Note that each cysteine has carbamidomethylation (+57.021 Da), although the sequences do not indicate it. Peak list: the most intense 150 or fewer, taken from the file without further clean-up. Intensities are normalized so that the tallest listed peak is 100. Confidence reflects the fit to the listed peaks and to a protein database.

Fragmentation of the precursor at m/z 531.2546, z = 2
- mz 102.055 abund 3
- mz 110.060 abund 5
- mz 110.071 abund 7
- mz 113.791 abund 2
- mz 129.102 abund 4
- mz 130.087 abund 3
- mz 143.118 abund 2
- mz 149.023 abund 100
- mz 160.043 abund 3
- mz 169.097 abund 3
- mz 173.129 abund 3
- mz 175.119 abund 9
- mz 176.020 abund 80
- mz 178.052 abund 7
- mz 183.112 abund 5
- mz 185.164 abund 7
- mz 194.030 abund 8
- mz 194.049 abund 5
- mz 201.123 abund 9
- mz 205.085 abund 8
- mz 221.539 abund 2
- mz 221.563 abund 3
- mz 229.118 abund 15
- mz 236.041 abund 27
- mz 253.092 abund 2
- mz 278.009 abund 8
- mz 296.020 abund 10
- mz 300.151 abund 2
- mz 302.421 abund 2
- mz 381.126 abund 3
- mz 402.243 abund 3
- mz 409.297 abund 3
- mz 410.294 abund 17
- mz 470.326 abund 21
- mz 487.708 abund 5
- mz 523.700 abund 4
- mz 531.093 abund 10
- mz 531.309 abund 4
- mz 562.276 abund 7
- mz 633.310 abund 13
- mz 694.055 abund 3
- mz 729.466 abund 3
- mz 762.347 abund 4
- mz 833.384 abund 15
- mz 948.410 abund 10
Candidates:
  IDAEACGLGR	almost certain, 99%
Precursor mass error: -2.3 ppm; Share of listed intensity explained: 19%; Bond coverage: 7 of 9; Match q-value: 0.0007; Neutral mass: 1060.495 Da
Peak identities: imm E at 102.055, y1 at 175.119, a2 at 201.123, b2 at 229.118, b3 at 300.151, y4 at 402.243, y5 at 562.276, y6 at 633.310, y7 at 762.347, y8 at 833.384, y9 at 948.410

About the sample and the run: The peptides come from proteins digested with trypsin. Spectra were acquired on Orbitrap Fusion. Fragment peaks have been charge-reduced to 1+ wherever their charge could be determined.